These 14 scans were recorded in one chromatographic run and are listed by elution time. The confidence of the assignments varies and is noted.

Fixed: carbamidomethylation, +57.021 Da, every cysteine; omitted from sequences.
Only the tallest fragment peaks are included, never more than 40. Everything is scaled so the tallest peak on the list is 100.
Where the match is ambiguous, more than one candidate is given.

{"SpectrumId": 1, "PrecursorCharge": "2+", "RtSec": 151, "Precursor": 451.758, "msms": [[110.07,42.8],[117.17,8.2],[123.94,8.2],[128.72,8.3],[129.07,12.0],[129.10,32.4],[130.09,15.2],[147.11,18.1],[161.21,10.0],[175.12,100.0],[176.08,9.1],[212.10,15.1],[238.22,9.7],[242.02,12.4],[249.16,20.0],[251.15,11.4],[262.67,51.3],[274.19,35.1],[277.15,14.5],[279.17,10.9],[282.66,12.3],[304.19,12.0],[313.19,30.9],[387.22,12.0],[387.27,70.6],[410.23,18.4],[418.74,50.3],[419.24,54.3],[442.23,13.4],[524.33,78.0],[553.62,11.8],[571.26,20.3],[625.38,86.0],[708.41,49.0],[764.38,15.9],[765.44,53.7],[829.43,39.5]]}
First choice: unknown

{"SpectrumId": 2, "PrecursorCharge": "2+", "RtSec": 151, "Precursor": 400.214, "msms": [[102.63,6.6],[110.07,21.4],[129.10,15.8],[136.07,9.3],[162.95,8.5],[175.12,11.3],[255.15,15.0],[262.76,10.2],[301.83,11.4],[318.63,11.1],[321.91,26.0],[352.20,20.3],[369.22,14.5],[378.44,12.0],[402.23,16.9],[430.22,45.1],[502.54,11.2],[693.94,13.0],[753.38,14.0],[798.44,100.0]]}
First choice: no confident match

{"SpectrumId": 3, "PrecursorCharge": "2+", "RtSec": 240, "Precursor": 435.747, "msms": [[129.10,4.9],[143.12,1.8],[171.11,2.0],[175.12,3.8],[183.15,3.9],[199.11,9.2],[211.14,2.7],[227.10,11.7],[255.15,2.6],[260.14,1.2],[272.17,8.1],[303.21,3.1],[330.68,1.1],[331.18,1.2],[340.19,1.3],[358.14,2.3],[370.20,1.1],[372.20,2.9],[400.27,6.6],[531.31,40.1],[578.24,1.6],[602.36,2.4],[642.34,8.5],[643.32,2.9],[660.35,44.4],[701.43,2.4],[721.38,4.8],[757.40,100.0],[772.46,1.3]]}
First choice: LPEMKPR
Probability: 0.99
Calculated monoisotopic mass: 869.4793 Da
Fragment assignments: y1 +R at 175.12 | y2 +P at 272.17 | y3 +K at 400.27 | y4 +M at 531.31 | y5 +E at 660.35 | y5 2+ at 330.68 | y6 +P at 757.40 | b2 +LP at 211.14 | b3 +E at 340.19 | y2-NH3 at 255.15 | y5-H2O at 642.34 | y5-NH3 at 643.32 | y6-H2O 2+ at 370.20 | a2 at 183.15 | internal-PE-CO at 199.11 | internal-PE at 227.10 | internal-MK at 260.14 | internal-PEM at 358.14

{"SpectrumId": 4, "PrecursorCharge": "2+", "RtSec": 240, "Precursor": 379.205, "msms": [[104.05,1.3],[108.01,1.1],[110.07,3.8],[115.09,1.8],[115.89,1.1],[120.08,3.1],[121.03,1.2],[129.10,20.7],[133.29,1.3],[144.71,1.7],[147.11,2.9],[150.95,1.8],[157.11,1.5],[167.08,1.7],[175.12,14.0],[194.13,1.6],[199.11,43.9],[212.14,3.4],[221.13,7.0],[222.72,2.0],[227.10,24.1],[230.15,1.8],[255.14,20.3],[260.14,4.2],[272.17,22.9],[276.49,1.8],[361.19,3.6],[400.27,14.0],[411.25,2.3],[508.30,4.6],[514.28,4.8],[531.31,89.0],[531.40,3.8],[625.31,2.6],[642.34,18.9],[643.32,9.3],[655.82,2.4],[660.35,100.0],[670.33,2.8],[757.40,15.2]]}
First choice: no confident match

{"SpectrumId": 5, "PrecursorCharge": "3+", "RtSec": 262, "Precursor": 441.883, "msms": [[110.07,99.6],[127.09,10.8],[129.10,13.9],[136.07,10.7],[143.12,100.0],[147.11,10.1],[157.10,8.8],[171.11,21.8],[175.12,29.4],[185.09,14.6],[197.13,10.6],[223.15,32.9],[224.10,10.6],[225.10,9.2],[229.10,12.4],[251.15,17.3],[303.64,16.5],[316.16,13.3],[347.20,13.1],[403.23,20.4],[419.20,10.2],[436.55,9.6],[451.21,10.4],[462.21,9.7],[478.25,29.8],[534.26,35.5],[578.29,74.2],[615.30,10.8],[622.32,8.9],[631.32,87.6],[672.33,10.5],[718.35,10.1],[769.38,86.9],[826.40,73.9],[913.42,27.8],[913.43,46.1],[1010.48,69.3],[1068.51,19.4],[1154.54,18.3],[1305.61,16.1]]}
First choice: HIMSHSPMVER
Probability: 0.99
Calculated monoisotopic mass: 1322.6224 Da
Fragment assignments: y1 +R at 175.12 | y3 +VE at 403.23 | y4 +M at 534.26 | y5 +P at 631.32 | y5 2+ at 316.16 | y6 +S at 718.35 | b2 +HI at 251.15 | b5 2+ +MSH at 303.64 | y7-H2O 2+ at 419.20 | b4-H2O at 451.21 | a2 at 223.15 | immonium H at 110.07

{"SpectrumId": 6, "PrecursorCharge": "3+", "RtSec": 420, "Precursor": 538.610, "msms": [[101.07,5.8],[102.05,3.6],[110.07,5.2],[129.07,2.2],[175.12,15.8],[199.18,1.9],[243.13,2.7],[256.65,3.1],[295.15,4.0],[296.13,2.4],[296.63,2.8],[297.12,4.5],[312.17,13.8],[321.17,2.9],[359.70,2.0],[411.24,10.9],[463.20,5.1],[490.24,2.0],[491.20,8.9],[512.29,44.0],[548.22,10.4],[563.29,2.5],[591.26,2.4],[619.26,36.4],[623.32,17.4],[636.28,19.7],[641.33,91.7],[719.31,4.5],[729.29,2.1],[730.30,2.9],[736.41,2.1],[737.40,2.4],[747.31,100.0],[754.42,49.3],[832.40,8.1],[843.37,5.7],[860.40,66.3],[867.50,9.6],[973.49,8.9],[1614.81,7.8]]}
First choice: no confident match

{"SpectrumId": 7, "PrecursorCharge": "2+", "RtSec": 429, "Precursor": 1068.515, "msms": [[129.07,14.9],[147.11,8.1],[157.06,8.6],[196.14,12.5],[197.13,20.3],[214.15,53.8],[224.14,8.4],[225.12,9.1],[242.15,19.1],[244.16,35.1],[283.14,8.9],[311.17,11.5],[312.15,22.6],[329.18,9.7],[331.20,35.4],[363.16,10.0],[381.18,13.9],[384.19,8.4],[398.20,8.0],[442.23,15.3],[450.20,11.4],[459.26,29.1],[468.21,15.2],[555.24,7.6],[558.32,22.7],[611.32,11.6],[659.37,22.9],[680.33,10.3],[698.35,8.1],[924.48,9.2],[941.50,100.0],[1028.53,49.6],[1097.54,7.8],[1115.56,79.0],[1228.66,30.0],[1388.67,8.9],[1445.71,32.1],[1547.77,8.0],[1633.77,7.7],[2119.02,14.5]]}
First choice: QISSSSTGCLSSPNATVQSPK
Probability: 0.99
Calculated monoisotopic mass: 2135.0165 Da
Fragment assignments: y1 +K at 147.11 | y2 +P at 244.16 | y3 +S at 331.20 | y4 +Q at 459.26 | y5 +V at 558.32 | y6 +T at 659.37 | y9 +PNA at 941.50 | y10 +S at 1028.53 | y11 +S at 1115.56 | y12 +L at 1228.66 | y13 +C at 1388.67 | y14 +G at 1445.71 | y16 +ST at 1633.77 | b2 +QI at 242.15 | b3 +S at 329.18 | y4-NH3 at 442.23 | y9-NH3 at 924.48 | y11-H2O at 1097.54 | b2-H2O at 224.14 | b2-NH3 at 225.12 | b3-H2O at 311.17 | b3-NH3 at 312.15 | b4-H2O at 398.20 | a2 at 214.15 | internal-PNA at 283.14

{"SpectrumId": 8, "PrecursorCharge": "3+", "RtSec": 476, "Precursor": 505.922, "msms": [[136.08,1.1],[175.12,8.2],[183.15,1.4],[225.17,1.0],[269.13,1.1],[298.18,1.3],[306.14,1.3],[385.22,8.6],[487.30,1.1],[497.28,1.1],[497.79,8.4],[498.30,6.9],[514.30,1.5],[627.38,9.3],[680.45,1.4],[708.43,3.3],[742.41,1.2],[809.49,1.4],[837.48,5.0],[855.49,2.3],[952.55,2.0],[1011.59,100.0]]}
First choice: unassigned

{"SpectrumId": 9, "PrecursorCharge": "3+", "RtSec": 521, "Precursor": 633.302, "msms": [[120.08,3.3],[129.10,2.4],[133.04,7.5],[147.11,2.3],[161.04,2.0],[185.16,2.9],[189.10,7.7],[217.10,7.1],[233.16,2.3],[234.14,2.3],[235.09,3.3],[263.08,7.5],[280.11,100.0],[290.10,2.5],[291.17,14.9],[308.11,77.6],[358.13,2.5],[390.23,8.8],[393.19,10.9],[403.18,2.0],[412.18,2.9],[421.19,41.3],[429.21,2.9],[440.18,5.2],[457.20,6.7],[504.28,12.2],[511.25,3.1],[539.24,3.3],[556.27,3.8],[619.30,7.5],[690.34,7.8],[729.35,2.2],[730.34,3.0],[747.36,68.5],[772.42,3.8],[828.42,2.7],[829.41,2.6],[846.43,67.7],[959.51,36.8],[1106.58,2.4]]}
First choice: no peptide assigned

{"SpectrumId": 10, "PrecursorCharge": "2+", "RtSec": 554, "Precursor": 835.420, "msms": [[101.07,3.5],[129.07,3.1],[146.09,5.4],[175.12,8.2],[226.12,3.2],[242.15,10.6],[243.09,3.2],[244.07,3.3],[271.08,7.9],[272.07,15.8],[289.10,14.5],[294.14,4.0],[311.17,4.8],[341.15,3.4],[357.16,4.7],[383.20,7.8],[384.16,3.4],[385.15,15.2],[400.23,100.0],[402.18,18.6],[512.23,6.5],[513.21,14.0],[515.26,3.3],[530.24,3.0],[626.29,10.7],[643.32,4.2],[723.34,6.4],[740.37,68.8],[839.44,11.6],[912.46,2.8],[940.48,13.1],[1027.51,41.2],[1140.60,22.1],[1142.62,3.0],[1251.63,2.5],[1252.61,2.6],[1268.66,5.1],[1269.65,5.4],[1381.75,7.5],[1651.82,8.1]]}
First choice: QCLQLSTVPGADPQR
Probability: 0.99
Calculated monoisotopic mass: 1668.8254 Da
Fragment assignments: y1 +R at 175.12 | y3 +PQ at 400.23 | y4 +D at 515.26 | y7 +PGA at 740.37 | y8 +V at 839.44 | y9 +T at 940.48 | y11 +LS at 1140.60 | y12 +Q at 1268.66 | y13 +L at 1381.75 | b2 +QC at 289.10 | b3 +L at 402.18 | b4 +Q at 530.24 | b5 +L at 643.32 | b9 at 1027.51 | y3-NH3 at 383.20 | y7-NH3 at 723.34 | y12-NH3 at 1251.63 | b2-H2O at 271.08 | b2-NH3 at 272.07 | b3-H2O at 384.16 | b3-NH3 at 385.15 | b4-H2O at 512.23 | b4-NH3 at 513.21 | b5-NH3 at 626.29 | b8-H2O at 912.46 | b12-H2O at 1252.61 | a1 at 101.07 | internal-GA at 129.07 | internal-PQ at 226.12 | internal-LQ at 242.15 | internal-DPQ at 341.15

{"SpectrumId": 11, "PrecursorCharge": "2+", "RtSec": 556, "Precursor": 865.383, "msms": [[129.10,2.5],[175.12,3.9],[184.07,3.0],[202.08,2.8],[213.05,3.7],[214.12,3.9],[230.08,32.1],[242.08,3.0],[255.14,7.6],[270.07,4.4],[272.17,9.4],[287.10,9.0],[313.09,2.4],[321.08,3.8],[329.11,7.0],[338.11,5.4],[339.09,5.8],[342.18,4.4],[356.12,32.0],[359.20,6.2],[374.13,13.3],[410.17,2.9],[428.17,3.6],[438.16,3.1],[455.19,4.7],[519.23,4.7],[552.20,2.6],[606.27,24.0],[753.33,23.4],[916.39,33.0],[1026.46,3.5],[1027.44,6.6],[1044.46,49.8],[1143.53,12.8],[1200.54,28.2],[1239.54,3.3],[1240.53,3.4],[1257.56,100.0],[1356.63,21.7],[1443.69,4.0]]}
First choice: NDGSVGGVQYFSCSPR
Probability: 0.99
Calculated monoisotopic mass: 1728.7526 Da
Fragment assignments: y1 +R at 175.12 | y2 +P at 272.17 | y3 +S at 359.20 | y4 +C at 519.23 | y5 +S at 606.27 | y6 +F at 753.33 | y7 +Y at 916.39 | y8 +Q at 1044.46 | y9 +V at 1143.53 | y10 +G at 1200.54 | y11 +G at 1257.56 | y12 +V at 1356.63 | b2 +ND at 230.08 | b3 +G at 287.10 | b4 +S at 374.13 | y2-NH3 at 255.14 | y3-NH3 at 342.18 | y11-NH3 at 1240.53 | b2-NH3 at 213.05 | b3-NH3 at 270.07 | b4-H2O at 356.12 | b5-H2O at 455.19 | a2 at 202.08 | internal-VGG at 214.12

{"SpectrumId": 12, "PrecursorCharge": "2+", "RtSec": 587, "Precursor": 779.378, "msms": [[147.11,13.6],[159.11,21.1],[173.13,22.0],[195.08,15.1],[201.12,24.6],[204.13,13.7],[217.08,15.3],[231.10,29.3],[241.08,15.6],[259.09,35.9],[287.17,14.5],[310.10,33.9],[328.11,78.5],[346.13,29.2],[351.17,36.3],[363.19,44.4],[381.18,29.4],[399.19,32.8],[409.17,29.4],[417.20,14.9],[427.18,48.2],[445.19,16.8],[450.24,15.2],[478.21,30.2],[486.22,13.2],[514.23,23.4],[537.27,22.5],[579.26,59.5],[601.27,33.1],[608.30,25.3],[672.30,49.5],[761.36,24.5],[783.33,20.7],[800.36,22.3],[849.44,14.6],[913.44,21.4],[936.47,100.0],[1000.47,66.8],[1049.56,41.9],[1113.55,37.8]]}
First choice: EESVISLQASYM[+15.9949]GK
Probability: 0.99
Calculated monoisotopic mass: 1556.7392 Da
Fragment assignments: y1 +K at 147.11 | y2 +G at 204.13 | y3 +M[+15.9949] at 351.17 | y4 +Y at 514.23 | y5 +S at 601.27 | y6 +A at 672.30 | y7 +Q at 800.36 | y8 +L at 913.44 | y9 +S at 1000.47 | y10 +I at 1113.55 | b2 +EE at 259.09 | b3 +S at 346.13 | b4 +V at 445.19 | y3-CH4SO at 287.17 | y4-CH4SO at 450.24 | y5-CH4SO at 537.27 | y6-CH4SO at 608.30 | y7-NH3 at 783.33 | y8-CH4SO at 849.44 | y9-CH4SO at 936.47 | y10-CH4SO at 1049.56 | b2-H2O at 241.08 | b3-H2O at 328.11 | b4-H2O at 427.18 | a2 at 231.10 | a4 at 417.20 | internal-IS-CO at 173.13 | internal-IS at 201.12 | internal-ES at 217.08

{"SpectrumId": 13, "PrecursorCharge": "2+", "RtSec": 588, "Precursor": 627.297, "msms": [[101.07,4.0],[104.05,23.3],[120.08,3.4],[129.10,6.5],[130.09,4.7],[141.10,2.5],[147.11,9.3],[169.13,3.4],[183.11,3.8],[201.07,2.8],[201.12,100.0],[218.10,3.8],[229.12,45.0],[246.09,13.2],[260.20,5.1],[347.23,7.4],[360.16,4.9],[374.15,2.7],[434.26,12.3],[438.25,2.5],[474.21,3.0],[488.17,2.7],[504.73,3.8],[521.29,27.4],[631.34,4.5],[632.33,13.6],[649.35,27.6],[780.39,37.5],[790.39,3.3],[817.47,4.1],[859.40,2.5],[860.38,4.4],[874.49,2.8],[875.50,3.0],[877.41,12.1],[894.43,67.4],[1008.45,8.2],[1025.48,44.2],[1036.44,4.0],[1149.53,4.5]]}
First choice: DLMNMQSSSLK
Probability: 0.99
Calculated monoisotopic mass: 1252.5792 Da
Fragment assignments: y1 +K at 147.11 | y2 +L at 260.20 | y3 +S at 347.23 | y4 +S at 434.26 | y5 +S at 521.29 | y6 +Q at 649.35 | y7 +M at 780.39 | y8 +N at 894.43 | y9 +M at 1025.48 | b2 +DL at 229.12 | b3 +M at 360.16 | b4 +N at 474.21 | y1-H2O at 129.10 | y1-NH3 at 130.09 | y6-H2O at 631.34 | y6-NH3 at 632.33 | y8-NH3 at 877.41 | y9-NH3 at 1008.45 | y9-NH3 2+ at 504.73 | a2 at 201.12 | internal-MN-CO at 218.10 | internal-MN at 246.09 | internal-NMQ at 374.15 | immonium Q at 101.07 | immonium M at 104.05

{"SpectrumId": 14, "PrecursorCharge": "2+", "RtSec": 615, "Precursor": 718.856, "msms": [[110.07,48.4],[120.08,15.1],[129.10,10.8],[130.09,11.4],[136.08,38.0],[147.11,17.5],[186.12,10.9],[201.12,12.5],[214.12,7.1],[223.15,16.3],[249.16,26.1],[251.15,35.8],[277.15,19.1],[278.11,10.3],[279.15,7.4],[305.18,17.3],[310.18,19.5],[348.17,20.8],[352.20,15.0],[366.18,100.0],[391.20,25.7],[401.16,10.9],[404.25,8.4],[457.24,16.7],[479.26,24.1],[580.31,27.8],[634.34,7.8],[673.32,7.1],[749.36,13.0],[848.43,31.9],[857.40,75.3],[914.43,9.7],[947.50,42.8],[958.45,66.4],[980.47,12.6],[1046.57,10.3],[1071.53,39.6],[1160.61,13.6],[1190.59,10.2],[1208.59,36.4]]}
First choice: no peptide assigned

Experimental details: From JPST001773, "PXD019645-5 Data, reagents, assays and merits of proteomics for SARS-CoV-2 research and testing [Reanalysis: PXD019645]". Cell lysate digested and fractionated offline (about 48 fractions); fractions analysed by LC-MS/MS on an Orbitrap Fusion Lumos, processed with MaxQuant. Digest: trypsin. These spectra were measured on Orbitrap Fusion Lumos.